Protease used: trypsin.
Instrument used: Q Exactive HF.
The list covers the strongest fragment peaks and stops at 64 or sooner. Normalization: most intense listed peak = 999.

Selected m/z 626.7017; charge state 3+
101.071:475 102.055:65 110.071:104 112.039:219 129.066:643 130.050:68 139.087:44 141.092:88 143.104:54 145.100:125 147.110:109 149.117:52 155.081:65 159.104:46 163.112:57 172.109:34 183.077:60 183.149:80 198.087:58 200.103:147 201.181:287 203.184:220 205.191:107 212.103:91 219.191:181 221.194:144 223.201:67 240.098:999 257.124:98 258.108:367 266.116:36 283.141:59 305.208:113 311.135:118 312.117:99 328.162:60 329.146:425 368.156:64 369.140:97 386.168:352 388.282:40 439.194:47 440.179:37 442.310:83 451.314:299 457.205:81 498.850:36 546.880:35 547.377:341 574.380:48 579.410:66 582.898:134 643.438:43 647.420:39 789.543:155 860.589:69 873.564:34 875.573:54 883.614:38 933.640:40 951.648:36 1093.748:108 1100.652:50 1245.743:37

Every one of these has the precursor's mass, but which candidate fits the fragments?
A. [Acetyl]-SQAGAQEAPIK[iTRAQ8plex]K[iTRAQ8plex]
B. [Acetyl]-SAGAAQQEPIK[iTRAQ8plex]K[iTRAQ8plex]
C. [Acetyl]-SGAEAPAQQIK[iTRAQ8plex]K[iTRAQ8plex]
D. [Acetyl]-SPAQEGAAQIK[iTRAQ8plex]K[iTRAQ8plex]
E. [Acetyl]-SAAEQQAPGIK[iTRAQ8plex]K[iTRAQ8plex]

Candidate A, [Acetyl]-SQAGAQEAPIK[iTRAQ8plex]K[iTRAQ8plex]. Ion matches (b and y): 13 for A, 9 for B, 6 for C, 5 for D and 5 for E.

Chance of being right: 99%
Peak annotations: 101.07 is imm(Q), 102.06 is a(1), 129.07 is internal AG, 130.05 is b(1), 172.11 is internal QA-CO, 200.10 is internal QA, 240.10 is b(2)-H2O, 257.12 is internal QAG, 258.11 is b(2), 311.14 is b(3)-H2O, 312.12 is b(3)-NH3, 328.16 is internal QAGA, 329.15 is b(3), 368.16 is b(4)-H2O, 369.14 is b(4)-NH3, 386.17 is b(4), 439.19 is b(5)-H2O, 440.18 is b(5)-NH3, 442.31 is y(2)++, 451.31 is y(1), 457.21 is b(5), 498.85 is y(3)++, 547.38 is y(4)++, 574.38 is y(5)-NH3++, 582.90 is y(5)++, 643.44 is internal PIK[iTRAQ8plex], 647.42 is y(6)++, 883.61 is y(2), 1093.75 is y(4)